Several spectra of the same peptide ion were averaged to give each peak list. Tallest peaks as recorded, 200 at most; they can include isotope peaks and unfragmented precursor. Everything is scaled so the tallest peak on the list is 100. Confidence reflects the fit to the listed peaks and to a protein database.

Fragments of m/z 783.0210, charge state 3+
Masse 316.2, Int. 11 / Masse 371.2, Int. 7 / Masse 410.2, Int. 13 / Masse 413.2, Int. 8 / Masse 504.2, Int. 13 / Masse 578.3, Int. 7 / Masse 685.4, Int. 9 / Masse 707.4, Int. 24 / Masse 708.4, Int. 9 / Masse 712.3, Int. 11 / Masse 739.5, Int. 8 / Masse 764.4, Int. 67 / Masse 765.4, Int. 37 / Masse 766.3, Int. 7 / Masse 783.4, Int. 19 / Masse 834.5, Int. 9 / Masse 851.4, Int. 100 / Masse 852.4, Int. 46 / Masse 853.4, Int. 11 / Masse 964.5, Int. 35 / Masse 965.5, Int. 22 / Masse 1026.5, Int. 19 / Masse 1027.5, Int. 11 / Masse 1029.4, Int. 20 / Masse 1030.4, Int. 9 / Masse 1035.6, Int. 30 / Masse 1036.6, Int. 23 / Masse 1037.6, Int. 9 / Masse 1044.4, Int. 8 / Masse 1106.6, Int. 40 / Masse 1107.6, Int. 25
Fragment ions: 851.4 y8, 764.4 y7, 852.4 y8 M+1, 1106.6 y11, 765.4 y7 M+1, 964.5 y9, 1035.6 y10, 1107.6 y11 M+1, 707.4 y6, 1036.6 y10 M+1, 965.5 y9 M+1, 1029.4 b10, 712.3 b7, 1030.4 b10 M+1, 834.5 y8-NH3, 708.4 y6 M+1, 1044.4 b11-H3PO4, 413.2 b4
Suggested sequence: SS[+79.9663]SAIGESDDLVAALSGMNLSSR, 35% or SSS[+79.9663]AIGESDDLVAALSGMNLSSR, 30% or S[+79.9663]SSAIGESDDLVAALSGMNLSSR, 15% or SSSAIGES[+79.9663]DDLVAALSGMNLSSR, 10%
These differ only in where the modification sits.

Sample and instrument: Source organism: Zea mays. How were the ions fragmented? By HCD. Fragment tolerance: 0.5 m/z.